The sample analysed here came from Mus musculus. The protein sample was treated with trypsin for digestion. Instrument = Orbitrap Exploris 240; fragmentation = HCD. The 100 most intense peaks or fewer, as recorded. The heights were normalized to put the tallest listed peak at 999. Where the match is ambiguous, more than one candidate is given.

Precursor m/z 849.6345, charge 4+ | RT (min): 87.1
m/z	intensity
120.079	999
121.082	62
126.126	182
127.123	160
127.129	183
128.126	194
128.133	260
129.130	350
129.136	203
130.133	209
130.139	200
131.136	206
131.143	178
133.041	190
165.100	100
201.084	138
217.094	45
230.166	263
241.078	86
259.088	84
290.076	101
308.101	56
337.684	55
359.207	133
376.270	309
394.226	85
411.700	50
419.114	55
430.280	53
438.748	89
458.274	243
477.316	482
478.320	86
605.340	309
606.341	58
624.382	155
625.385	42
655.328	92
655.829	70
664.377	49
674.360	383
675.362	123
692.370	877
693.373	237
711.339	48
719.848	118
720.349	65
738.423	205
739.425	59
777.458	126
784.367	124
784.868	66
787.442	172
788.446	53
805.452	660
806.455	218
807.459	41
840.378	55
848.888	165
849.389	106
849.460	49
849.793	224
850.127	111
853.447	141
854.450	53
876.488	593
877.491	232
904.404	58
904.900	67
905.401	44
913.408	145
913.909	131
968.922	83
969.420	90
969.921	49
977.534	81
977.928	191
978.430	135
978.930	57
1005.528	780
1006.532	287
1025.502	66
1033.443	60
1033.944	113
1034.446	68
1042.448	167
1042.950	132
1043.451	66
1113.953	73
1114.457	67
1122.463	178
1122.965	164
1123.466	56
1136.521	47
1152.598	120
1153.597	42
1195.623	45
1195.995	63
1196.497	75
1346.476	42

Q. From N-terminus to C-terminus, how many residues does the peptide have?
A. 24 amino acid residues.

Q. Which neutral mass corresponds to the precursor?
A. Evaluating 4 × (m/z − 1.00728) gives 3394.509 Da.

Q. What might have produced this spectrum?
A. (tmt)-EVFSLAEFC(cam)EEEEEERQGDDNFTK(tmt)
Est. probability: 0.99

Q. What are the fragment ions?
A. immonium F (120.079), immonium F iso1 (121.082), reporter ion (126.126), reporter ion (127.123), reporter ion (127.129), reporter ion (128.126), reporter ion (128.133), reporter ion (129.130), reporter ion (129.136), reporter ion (130.133), reporter ion (130.139), reporter ion (131.136), reporter ion (131.143), immonium C(cam) (133.041), int(AE) (201.084), cleaved tag (230.166), int(EE-H2O) (241.078), int(EE) (259.088), int(C(cam)E) (290.076), int(FC(cam)) (308.101), b1 (359.207), y1 (376.270), int(C(cam)EE) (419.114), a2 (430.280), b2 (458.274), y2 (477.316), y2 iso1 (478.320), b3 (605.340), b3 iso1 (606.341), y3 (624.382), y3 iso1 (625.385), y9(2+) (655.328), y9(2+) iso1 (655.829), a4 (664.377), b4-H2O (674.360), b4-H2O iso1 (675.362), b4 (692.370), b4 iso1 (693.373), y10-NH3(2+) (711.339), y10(2+) (719.848), y10(2+) iso1 (720.349), y4 (738.423), y4 iso1 (739.425), a5 (777.458), y11(2+) (784.367), y11(2+) iso1 (784.868), b5-H2O (787.442), b5-H2O iso1 (788.446), b5 (805.452), b5 iso1 (806.455), b5 iso2 (807.459), y12-NH3(2+) (840.378), y5 (853.447), y5 iso1 (854.450), b6 (876.488), b6 iso1 (877.491), y13-H2O(2+) (904.404), y13-H2O(2+) iso1 (904.900), y13-H2O(2+) iso2 (905.401), y13(2+) (913.408), y13(2+) iso1 (913.909), y14-H2O(2+) (968.922), y14-H2O(2+) iso1 (969.420), y14-H2O(2+) iso2 (969.921), a7 (977.534), y14(2+) (977.928), y14(2+) iso1 (978.430), y14(2+) iso2 (978.930), b7 (1005.528), b7 iso1 (1006.532), y7 (1025.502), y15-H2O(2+) (1033.443), y15-NH3(2+) (1033.944), y15-NH3(2+) iso1 (1034.446), y15(2+) (1042.448), y15(2+) iso1 (1042.950), y15(2+) iso2 (1043.451), y16-NH3(2+) (1113.953), y16-NH3(2+) iso1 (1114.457), y16(2+) (1122.463), y16(2+) iso1 (1122.965), y16(2+) iso2 (1123.466), y8-NH3 (1136.521), b8 (1152.598), b8 iso1 (1153.597), y17(2+) (1195.995), y17(2+) iso1 (1196.497)

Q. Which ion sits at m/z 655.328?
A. That peak, m/z 655.328, is y9(2+): the last 9 residues (RQGDDNFTK), charge 2+.

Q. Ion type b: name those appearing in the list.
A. b1, b2, b3, b4, b5, b6, b7 and b8.

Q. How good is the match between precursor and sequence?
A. Calculated m/z 849.6461 implies an error of -13.7 ppm.